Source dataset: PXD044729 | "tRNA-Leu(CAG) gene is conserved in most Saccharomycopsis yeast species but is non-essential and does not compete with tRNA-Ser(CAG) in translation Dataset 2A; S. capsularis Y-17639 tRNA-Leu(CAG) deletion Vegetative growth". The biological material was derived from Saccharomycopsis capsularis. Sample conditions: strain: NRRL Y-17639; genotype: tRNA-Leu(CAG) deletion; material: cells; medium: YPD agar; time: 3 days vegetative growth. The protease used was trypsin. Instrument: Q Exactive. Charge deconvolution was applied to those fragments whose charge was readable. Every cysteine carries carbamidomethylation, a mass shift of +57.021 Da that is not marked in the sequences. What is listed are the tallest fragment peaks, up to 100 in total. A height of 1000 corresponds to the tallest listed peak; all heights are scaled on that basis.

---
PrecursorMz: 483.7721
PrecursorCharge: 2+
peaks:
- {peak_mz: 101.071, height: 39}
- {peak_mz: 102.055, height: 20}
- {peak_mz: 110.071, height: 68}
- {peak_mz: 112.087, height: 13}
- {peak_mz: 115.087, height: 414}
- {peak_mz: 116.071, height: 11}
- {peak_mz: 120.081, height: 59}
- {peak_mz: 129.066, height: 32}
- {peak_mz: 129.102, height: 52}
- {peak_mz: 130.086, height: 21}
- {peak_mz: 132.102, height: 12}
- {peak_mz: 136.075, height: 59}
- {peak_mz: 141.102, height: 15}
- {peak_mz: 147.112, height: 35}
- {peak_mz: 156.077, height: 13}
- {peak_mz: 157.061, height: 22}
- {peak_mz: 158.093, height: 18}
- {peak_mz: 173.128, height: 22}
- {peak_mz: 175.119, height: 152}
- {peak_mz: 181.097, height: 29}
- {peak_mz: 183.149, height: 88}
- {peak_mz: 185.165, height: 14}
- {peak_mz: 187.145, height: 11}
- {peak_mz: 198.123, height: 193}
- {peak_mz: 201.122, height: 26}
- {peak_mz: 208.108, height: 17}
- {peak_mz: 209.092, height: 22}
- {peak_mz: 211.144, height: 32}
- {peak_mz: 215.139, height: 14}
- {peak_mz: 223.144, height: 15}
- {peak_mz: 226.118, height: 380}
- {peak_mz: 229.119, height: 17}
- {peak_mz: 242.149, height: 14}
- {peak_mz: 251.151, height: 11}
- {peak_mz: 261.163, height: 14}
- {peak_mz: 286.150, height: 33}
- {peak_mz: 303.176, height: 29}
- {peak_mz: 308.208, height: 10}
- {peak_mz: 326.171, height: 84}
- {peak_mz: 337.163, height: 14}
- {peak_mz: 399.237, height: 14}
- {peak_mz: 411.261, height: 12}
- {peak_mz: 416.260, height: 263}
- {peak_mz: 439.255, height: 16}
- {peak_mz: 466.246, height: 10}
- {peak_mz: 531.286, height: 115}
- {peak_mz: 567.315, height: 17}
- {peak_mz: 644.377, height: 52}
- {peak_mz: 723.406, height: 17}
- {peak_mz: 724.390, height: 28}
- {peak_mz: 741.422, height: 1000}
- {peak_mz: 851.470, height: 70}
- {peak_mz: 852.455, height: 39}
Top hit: PQPIDLQR
Confidence in the match: near certain, 99%
Modifications: none | Formula: C42H71N13O13 | Precursor mass error: +0.2 ppm | Bond coverage: 6 of 7 | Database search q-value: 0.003 | Source protein: Fatty acid synthase subunit beta (DASC09_062620, A0AAV5QXV4) | Residues: 1974-1981 | Residues whose order the peaks leave open: P1-Q2
Fragment matches:
  175.119 y1
  303.176 y2
  416.260 y3
  531.286 y4
  644.377 y5
  741.422 y6
  226.118 b2
  158.093 y1-NH3
  286.150 y2-NH3
  399.237 y3-NH3
  723.406 y6-H2O
  724.390 y6-NH3
  851.470 y7-H2O
  852.455 y7-NH3
  208.108 b2-H2O
  209.092 b2-NH3
  198.123 a2
  183.149 int PI-CO
  201.122 int ID-CO
  211.144 int PI
  229.119 int ID
  242.149 int LQ
  326.171 int PID
  439.255 int PIDL
  567.315 int PIDLQ
  101.071 immonium Q
  112.087 immonium R-NH3